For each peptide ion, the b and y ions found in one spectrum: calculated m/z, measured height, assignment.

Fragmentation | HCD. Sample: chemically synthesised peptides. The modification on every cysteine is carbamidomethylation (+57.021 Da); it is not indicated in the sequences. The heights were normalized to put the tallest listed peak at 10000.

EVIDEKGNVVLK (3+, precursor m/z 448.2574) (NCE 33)
147.113; 10000 y1
229.118; 3411 b2
260.197; 6348 y2
359.265; 2842 y3
379.250; 3169 y7(2+)
443.771; 2456 y8(2+)
458.334; 590 y4
501.285; 7788 y9(2+)
557.827; 2439 y10(2+)
572.377; 596 y5
629.398; 6538 y6
714.367; 382 b6
757.493; 2347 y7
886.536; 950 y8
1001.563; 1016 y9

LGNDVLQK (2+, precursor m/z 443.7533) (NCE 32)
147.113; 5581 y1
171.113; 2751 b2
244.166; 966 y4(2+)
275.171; 1926 y2
388.255; 2390 y3
400.183; 663 b4
487.324; 1499 y4
499.251; 1040 b5
602.351; 1663 y5
716.394; 3789 y6
773.415; 10000 y7

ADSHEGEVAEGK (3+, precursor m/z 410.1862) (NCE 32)
147.113; 8789 y1
187.071; 2030 b2
204.134; 10000 y2
333.177; 2050 y3
404.214; 6797 y4
411.162; 651 b4
478.228; 2593 y9(2+)
503.282; 2411 y5
521.744; 787 y10(2+)
540.205; 2837 b5
579.257; 961 y11(2+)
597.226; 1871 b6
632.325; 602 y6
689.346; 1836 y7
726.269; 4595 b7
818.389; 3369 y8
825.337; 706 b8

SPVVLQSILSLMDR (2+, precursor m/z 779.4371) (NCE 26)
175.119; 1067 y1
185.092; 1650 b2
284.160; 6709 b3
290.146; 686 y2
383.229; 7002 b4
421.186; 2185 y3
496.313; 4238 b5
531.784; 161 y9(2+)
534.270; 2196 y4
588.326; 329 y10(2+)
621.302; 3955 y5
624.372; 2764 b6
637.860; 245 y11(2+)
687.395; 189 y12(2+)
711.404; 1165 b7
734.387; 5610 y6
735.921; 884 y13(2+)
824.488; 1154 b8
847.471; 3411 y7
934.503; 10000 y8
937.572; 1171 b9
1024.604; 537 b10
1062.561; 7720 y9
1137.688; 276 b11
1175.645; 8975 y10
1274.714; 4653 y11
1373.782; 970 y12

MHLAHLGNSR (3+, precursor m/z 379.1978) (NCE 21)
175.119; 268 y1
262.151; 163 y2
269.107; 5035 b2
273.653; 1710 y5(2+)
295.647; 3224 b5(2+)
342.183; 4181 y6(2+)
352.189; 643 b6(2+)
376.194; 949 y3
377.701; 2428 y7(2+)
380.700; 329 b7(2+)
382.191; 796 b3
433.215; 8600 y4
434.243; 10000 y8(2+)
437.721; 197 b8(2+)
453.228; 851 b4
502.773; 9985 y9(2+)
546.299; 4621 y5
590.287; 2638 b5
683.358; 910 y6
754.395; 1734 y7
867.480; 265 y8

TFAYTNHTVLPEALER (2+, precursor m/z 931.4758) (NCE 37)
175.119; 4885 y1
249.123; 8149 b2
304.162; 859 y2
320.160; 5146 b3
417.246; 545 y3
483.224; 435 b4
488.283; 3967 y4
518.248; 418 b9(2+)
582.822; 331 y10(2+)
714.378; 10000 y6
771.899; 349 y13(2+)
827.462; 5640 y7
835.373; 500 b7
926.531; 6255 y8
936.421; 675 b8
1027.578; 8926 y9
1035.489; 419 b9
1148.573; 747 b10
1164.637; 4214 y10
1278.680; 2695 y11
1379.728; 2396 y12
1542.791; 637 y13
1613.828; 569 y14

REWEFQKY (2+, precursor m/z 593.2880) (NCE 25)
182.081; 10000 y1
310.176; 5029 y2
438.235; 709 y3
502.751; 1506 b7(2+)
601.273; 2966 b4
748.341; 3752 b5
876.400; 8730 b6
1004.495; 2891 b7

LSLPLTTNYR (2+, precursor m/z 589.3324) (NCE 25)
175.119; 54 y1
201.123; 1008 b2
314.207; 229 b3
338.182; 75 y2
384.206; 32 y6(2+)
411.260; 137 b4
432.732; 10000 y7(2+)
452.225; 144 y3
489.274; 3135 y8(2+)
524.344; 73 b5
532.790; 21 y9(2+)
553.273; 524 y4
625.392; 34 b6
654.321; 1630 y5
767.405; 739 y6
864.457; 8540 y7
977.541; 400 y8
1064.573; 350 y9

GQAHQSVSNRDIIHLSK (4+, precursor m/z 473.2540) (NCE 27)
147.113; 3262 y1
186.087; 2106 b2
234.145; 1364 y2
347.229; 1885 y3
355.732; 674 y6(2+)
484.288; 1451 y4
515.262; 1544 b14(3+)
533.263; 915 b10(2+)
545.297; 2979 y14(3+)
552.957; 842 b15(3+)
568.976; 10000 y15(3+)
590.776; 1471 b11(2+)
591.833; 3977 y10(2+)
641.367; 1185 y11(2+)
647.318; 2047 b12(2+)
684.883; 2269 y12(2+)
703.860; 1255 b13(2+)
748.913; 2310 y13(2+)

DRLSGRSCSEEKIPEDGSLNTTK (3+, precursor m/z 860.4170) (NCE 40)
147.113; 4404 y1
175.108; 500 y3(2+)
248.160; 4065 y2
272.135; 1201 b2
343.191; 534 b6(2+)
349.208; 2223 y3
463.251; 1755 y4
529.273; 581 b5
574.759; 2148 b10(2+)
576.335; 524 y5
639.281; 4131 b11(2+)
685.374; 321 b6
703.328; 10000 b12(2+)
720.389; 966 y7
759.870; 1963 b13(2+)
780.891; 359 y14(2+)
824.407; 345 y15(2+)
835.416; 692 y8
872.918; 1726 b15(2+)
930.431; 2169 b16(2+)
1002.458; 847 b18(2+)
1061.511; 995 y10
1277.554; 513 b11

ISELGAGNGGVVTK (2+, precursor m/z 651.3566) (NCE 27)
147.113; 438 y1
201.123; 1417 b2
248.160; 1375 y2
330.166; 4006 b3
347.229; 943 y3
401.725; 62 y9(2+)
430.235; 259 y10(2+)
443.250; 1007 b4
446.297; 147 y4
486.777; 1181 y11(2+)
500.271; 291 b5
503.319; 229 y5
551.299; 562 y12(2+)
560.340; 804 y6
571.309; 400 b6
594.815; 458 y13(2+)
628.330; 85 b7
674.383; 741 y7
731.405; 4524 y8
742.373; 114 b8
802.442; 2290 y9
859.463; 10000 y10
955.484; 234 b11
972.547; 2896 y11
1054.553; 146 b12
1101.590; 1194 y12
1155.600; 61 b13
1188.622; 1171 y13

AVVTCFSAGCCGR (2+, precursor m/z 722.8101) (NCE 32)
171.113; 6157 b2
175.119; 618 y1
232.140; 308 y2
270.181; 1965 b3
371.229; 916 b4
392.171; 303 y3
552.202; 770 y4
588.223; 244 y10(2+)
609.223; 4600 y5
680.260; 3872 y6
767.292; 8979 y7
914.361; 9414 y8
1074.391; 6675 y9
1175.439; 10000 y10
1274.507; 3154 y11

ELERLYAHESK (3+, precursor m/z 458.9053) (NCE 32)
147.113; 3882 y1
234.145; 8779 y2
243.134; 1306 b2
250.627; 8306 y4(2+)
264.642; 139 b4(2+)
286.145; 4744 y5(2+)
321.184; 558 b5(2+)
363.187; 5425 y3
367.677; 1179 y6(2+)
424.219; 425 y7(2+)
438.235; 429 b7(2+)
500.246; 8540 y4
502.270; 3110 y8(2+)
506.764; 2100 b8(2+)
528.278; 1553 b4
566.791; 9751 y9(2+)
571.283; 10000 y5
571.285; 10000 b9(2+)
614.801; 4236 b10(2+)
641.362; 1666 b5
734.347; 1965 y6
804.425; 838 b6
875.462; 2046 b7
1012.521; 513 b8